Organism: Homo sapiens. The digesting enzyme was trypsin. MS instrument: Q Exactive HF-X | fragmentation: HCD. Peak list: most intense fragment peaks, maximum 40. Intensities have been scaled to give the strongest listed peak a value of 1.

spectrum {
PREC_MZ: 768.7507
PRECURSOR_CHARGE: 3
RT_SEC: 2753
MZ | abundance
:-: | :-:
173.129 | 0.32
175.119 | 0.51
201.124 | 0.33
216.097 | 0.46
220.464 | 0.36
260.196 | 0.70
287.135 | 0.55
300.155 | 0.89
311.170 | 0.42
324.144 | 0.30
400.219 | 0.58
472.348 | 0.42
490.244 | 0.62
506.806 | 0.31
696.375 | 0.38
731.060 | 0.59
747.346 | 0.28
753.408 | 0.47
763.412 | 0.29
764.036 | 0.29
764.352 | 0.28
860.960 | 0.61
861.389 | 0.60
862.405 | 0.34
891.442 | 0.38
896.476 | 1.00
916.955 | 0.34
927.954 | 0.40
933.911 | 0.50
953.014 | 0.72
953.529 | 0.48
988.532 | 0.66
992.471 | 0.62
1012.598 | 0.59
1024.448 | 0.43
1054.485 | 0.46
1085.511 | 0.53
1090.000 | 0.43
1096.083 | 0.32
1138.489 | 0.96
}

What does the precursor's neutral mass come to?
Using (m/z − 1.00728) × 3, the mass is 2303.230 Da.

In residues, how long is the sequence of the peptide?
The peptide has 21 residues.

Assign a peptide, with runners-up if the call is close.
ISQALASKENSYPKEADIVIK, confident, 99%

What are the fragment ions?
y16^2+ (896.476), int ADI (300.155), y17^2+ (953.014), y2 (260.196), y18^2+ (988.532), y15^2+ (860.960), y20^3+ (731.060), y9 (1012.598), b4 (400.219), int SQA (287.135), y4 (472.348), b3-18 (311.170), b17^2+ (916.955), b2 (201.124), a2 (173.129), y20^2+ (1096.083), y9^2+ (506.806)